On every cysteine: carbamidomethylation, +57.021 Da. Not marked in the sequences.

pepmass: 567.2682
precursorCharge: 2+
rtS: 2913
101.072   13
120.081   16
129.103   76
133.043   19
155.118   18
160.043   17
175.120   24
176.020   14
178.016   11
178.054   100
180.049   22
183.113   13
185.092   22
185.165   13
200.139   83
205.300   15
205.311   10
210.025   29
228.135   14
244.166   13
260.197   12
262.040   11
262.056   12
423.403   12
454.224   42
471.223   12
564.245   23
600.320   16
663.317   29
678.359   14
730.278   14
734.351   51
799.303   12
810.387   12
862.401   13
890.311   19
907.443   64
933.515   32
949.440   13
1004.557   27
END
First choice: (ac)-AASQAVEEMR
Assignment confidence: confident, 99%
Alternatives: n/a
Chemical formula: C45H76N14O18S | Source protein: DNA-directed RNA polymerases I and III subunit RPAC1 (POLR1C, O15160) | Organism: Homo sapiens | Precursor neutral mass: 1132.522 Da
Annotated peaks:
- 101.072: Imm-Q
- 175.120: y1
- 185.092: b2
- 471.223: b5
- 564.245: y4
- 663.317: y5
- 734.351: y6
- 862.401: y7
- 949.440: y8

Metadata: Species: Homo sapiens. Experimental condition: strain: NB4; material: cells; extract: neutravidin pulldown of biotinylated proteins; method: BioID, label-free DDA, Q Exactive HF-X. The proteins were cleaved with trypsin. Fragmentation was carried out by HCD.